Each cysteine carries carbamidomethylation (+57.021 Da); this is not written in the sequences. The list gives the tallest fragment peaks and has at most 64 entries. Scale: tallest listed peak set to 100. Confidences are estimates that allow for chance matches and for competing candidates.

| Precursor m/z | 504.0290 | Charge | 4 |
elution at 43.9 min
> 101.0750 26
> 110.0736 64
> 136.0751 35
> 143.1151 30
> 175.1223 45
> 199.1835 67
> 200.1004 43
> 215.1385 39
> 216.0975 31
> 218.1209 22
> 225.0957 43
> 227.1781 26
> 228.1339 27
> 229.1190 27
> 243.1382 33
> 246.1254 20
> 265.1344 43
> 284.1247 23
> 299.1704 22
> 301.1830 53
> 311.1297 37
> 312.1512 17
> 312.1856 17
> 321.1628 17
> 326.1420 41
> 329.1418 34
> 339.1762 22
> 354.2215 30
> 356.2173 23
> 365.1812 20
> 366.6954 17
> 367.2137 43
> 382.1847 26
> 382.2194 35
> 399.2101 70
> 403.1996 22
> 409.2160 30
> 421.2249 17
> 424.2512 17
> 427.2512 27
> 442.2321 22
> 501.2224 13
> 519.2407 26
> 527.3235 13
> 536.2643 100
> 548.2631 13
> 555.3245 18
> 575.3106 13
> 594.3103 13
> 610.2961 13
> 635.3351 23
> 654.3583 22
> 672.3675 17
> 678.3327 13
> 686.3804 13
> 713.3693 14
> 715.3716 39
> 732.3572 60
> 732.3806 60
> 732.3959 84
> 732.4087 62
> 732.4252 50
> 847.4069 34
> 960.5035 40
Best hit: LLEAQVATGGIIDPVHSHR
Match probability: 99%
Error: +3.3 ppm; Matched intensity: 41%; Bonds covered: 12 of 18; Protein's organism: Mus musculus; Stretches of unproven order: V6-T8, G9-I11, S17-H18
Peak identities: 175.1223: y1+ | 399.2101: y3+ | 536.2643: y4+ | 635.3351: y5+ | 732.3959: y6+ | 366.6954: y6++ | 847.4069: y7+ | 960.5035: y8+ | 594.3103: y11++ | 227.1781: b2+ | 356.2173: b3+ | 427.2512: b4+ | 555.3245: b5+ | 382.1847: y3-NH3+ | 519.2407: y4-NH3+ | 715.3716: y6-NH3+ | 199.1835: a2+ | 216.0975: internal TGG | 228.1339: internal GGI | 299.1704: internal AQV | 442.2321: internal LEAQ | 110.0736: immonium H

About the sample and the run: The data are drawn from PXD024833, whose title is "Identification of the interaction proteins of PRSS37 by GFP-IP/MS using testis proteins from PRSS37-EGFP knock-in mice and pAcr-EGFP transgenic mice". Biological source: Mus musculus. Recorded for this sample: material: testis; genotype: PRSS37-EGFP knock-in heterozygous; extract: anti-GFP immunoprecipitation. The peptides result from digestion with trypsin. Measured on TripleTOF 5600.